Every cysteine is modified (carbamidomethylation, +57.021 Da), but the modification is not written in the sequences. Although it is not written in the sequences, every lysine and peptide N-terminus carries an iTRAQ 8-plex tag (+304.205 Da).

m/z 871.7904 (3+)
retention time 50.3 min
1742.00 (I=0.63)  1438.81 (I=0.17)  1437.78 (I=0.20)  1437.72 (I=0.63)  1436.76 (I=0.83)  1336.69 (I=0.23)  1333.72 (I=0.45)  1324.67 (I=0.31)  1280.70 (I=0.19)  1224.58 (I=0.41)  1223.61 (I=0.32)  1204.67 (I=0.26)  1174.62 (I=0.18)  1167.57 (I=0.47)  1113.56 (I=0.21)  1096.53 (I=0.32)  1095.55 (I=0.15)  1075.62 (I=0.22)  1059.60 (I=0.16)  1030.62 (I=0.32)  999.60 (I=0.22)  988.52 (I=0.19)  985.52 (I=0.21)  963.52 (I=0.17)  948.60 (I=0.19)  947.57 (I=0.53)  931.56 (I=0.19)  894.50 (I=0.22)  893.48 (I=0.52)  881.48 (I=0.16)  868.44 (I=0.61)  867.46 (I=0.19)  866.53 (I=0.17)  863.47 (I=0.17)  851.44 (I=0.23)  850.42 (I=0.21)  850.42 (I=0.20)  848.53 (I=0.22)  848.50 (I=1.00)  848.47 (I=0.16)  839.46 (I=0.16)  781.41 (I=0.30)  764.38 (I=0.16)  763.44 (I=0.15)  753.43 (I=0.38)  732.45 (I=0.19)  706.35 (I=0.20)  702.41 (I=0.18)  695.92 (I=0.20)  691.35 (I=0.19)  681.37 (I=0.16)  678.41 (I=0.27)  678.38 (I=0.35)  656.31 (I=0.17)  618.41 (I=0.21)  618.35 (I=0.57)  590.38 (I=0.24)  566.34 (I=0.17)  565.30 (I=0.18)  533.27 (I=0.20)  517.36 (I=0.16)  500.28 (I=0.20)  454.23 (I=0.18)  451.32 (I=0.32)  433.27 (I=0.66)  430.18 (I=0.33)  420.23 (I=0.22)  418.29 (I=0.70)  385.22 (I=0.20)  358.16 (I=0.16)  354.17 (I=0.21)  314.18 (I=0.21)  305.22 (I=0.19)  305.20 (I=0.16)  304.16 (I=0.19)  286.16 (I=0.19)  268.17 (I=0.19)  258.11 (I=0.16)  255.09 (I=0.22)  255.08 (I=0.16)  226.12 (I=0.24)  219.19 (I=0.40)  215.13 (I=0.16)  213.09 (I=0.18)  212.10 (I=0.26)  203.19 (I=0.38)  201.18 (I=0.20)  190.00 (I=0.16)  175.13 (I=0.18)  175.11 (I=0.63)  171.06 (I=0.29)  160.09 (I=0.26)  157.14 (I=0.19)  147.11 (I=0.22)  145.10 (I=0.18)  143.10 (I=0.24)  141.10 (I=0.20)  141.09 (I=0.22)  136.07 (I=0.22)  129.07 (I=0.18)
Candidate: QGQYSPMAIEEQVAVIYAGVR
Posterior probability: 0.99
Modifications: only the fixed ones; Elemental formula: C109[13C]7H185N30[15N]O35S; Matched intensity: 26%; Cleavages seen: 13 of 20; Protein match: ATP synthase F(1) complex subunit alpha, mitochondrial (Atp5f1a, Q03265); Taxon: Mus musculus; Precursor neutral mass: 2612.349 Da; Order taken from the database: G2-Q3, P6-M7, A14-V15, Y17-R21
Peak assignments: 565.30 is y5; 678.38 is y6; 848.50 is y8; 947.57 is y9; 1075.62 is y10; 1204.67 is y11; 1333.72 is y12; 433.27 is b1; 618.35 is b3; 781.41 is b4; 868.44 is b5; 1096.53 is b7; 1167.57 is b8; 314.18 is y3-NH3; 385.22 is y4-NH3; 764.38 is b4-NH3; 850.42 is b5-H2O; 851.44 is b5-NH3; 136.07 is immonium Y

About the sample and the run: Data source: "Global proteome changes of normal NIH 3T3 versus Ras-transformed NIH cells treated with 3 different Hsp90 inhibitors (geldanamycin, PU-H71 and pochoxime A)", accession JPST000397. The sample comes from Mus musculus. Digestion enzyme: trypsin. Mass spectrometer: TripleTOF 5600.